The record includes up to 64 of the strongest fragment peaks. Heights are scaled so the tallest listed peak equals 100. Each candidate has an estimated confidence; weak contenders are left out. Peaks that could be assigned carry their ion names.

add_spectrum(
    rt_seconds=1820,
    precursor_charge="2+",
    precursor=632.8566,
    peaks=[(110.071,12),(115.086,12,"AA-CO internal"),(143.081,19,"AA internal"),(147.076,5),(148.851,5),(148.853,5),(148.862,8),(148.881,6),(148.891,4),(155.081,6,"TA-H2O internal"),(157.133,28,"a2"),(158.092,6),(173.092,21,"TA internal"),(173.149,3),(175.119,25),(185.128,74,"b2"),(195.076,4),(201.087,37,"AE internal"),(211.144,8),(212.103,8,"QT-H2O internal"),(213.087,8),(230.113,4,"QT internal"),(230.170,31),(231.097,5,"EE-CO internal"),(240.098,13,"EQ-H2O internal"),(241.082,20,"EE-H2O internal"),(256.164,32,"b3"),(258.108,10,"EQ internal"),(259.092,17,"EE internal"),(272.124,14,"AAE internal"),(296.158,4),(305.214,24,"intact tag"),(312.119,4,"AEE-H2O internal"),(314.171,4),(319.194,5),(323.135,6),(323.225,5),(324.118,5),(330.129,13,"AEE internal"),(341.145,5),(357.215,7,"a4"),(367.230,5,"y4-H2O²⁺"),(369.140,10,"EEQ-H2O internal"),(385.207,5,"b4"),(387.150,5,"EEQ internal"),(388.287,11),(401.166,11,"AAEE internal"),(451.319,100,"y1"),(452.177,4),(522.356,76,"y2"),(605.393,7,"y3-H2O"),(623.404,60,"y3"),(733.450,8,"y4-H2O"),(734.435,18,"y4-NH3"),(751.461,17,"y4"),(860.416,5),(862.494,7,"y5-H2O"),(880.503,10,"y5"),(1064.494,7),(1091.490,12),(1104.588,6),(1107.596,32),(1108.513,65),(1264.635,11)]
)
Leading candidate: IAAEEQTAK[TMTpro]
How sure: very strong, 99%
Modifications: a TMTpro tag on K9 | Molecular formula: C48[13C]7H94N12[15N]2O19 | Precursor error: -0.7 ppm | Backbone bonds with an ion: 7 of 8 | From protein: PRKR-interacting protein 1 (Prkrip1, Q9CWV6) | Protein positions: 118-126 | Species: Mus musculus | Order not shown by the fragments: I1-A2

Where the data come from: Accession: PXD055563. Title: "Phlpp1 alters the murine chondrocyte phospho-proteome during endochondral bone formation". Biological source: Mus musculus. The sample: material: chondrocytes; extract: total protein (unenriched); fraction: 09. Protease: trypsin. The mass spectrometer was Orbitrap Fusion Lumos.